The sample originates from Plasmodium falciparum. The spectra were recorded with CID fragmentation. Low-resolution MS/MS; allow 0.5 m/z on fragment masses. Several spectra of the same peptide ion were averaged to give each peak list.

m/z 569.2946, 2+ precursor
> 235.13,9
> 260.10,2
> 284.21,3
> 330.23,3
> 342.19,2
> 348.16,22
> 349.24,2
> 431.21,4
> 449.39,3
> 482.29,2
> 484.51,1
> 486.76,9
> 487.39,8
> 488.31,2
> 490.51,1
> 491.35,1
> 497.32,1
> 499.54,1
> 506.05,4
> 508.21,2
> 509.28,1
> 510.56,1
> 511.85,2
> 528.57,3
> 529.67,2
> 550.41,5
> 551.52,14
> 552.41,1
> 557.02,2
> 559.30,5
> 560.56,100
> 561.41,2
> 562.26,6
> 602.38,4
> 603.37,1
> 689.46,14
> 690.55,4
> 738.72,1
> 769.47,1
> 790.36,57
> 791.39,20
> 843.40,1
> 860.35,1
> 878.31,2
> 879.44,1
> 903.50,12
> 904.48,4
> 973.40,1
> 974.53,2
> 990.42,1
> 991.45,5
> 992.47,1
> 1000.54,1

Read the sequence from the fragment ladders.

Neutral mass 1136.575 Da (precursor m/z 569.2946, 2+).

The y ions, taken from the C-terminus, build up from water plus a proton (19.018):
y2 260.10: +241.08 = a gap that may be K/Q + L/I (this step gives no order)
y4 487.39: +227.29 = a gap that may be A + R, or K/Q + V, or L/I + N (this step gives no order)
y5 602.38: +114.99 = D
y6 689.46: +87.08 = S
y7 790.36: +100.90 = T
y8 903.50: +113.14 = L/I
Whole peptide (MH+) minus the last y ion: 234.08 = a gap of unknown composition

Take a proton (1.007) as the start and read the b series from the N-terminus:
b? 235.13: +234.12 = a gap of unknown composition
b? 348.16: +113.03 = L/I
b? 449.39: +101.23 = T
b? 878.31: +428.92 = a gap of unknown composition
b? 991.45: +113.14 = L/I
What is left from the last b ion to MH+ less water: 128.12 = K/Q

Reading, N- to C-terminus: {234.12}LTSD{227.29}L(K/Q) (unresolved stretches are given as masses). Read L as L or I.

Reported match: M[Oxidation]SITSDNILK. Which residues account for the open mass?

234.12 = M[Oxidation]S (calculated 234.067)
227.29 = NI (calculated 227.127)
The whole peptide comes to 1136.575 Da, against 1136.575 measured.

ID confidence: 99%
Fragment matches:
  235.13 b2+
  260.10 y2+
  330.23 b3-H2O+
  348.16 b3+
  431.21 b4-H2O+
  449.39 b4+
  486.76 y9-H2O++
  487.39 y4+
  488.31 y4+ isotope
  560.56 precursor-H2O++
  602.38 y5+
  603.37 y5+ isotope
  689.46 y6+
  690.55 y6+ isotope
  790.36 y7+
  791.39 y7+ isotope
  878.31 b8+
  879.44 b8+ isotope
  903.50 y8+
  904.48 y8+ isotope
  991.45 b9+
  992.47 b9+ isotope